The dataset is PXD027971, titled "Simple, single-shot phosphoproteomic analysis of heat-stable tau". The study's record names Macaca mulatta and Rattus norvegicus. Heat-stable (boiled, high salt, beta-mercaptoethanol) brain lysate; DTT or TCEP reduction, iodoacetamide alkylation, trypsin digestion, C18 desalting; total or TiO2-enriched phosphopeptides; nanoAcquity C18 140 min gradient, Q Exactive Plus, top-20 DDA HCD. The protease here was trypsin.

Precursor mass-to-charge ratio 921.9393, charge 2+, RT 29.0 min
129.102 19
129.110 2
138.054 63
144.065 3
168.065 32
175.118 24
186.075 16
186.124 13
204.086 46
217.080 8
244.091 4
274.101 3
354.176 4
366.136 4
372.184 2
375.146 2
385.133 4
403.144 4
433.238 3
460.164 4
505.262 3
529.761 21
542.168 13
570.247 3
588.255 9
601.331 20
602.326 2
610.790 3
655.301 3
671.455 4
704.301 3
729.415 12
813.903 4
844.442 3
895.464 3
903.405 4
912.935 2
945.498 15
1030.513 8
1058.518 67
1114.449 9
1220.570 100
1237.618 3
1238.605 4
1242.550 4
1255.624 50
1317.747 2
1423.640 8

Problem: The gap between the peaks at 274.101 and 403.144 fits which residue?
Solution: The distance between the peaks is 129.043, which fits the residue mass of glutamate (E), 129.043.

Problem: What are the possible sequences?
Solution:
1. SEGEGKPQGEDKPASQAK	highly likely, 90%

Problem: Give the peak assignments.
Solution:
129.102: y1-H2O
217.080: b2
244.091: int(GEG)
274.101: b3
372.184: int(GEGK)
375.146: a4
385.133: b4-H2O
403.144: b4
433.238: y4
460.164: b5
570.247: b6-H2O
588.255: b6
601.331: y6
655.301: int(PQGEDK)
729.415: y7
813.903: y16(2+)
844.442: y8
912.935: precursor-H2O(2+)
1030.513: y10
1114.449: b11
1237.618: y12-H2O
1238.605: y12-NH3
1242.550: b12
1255.624: y12

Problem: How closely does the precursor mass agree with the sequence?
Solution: The deviation from the calculated m/z of 921.9450 is -6.2 ppm.

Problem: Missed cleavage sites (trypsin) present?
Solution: Missed cleavages: none.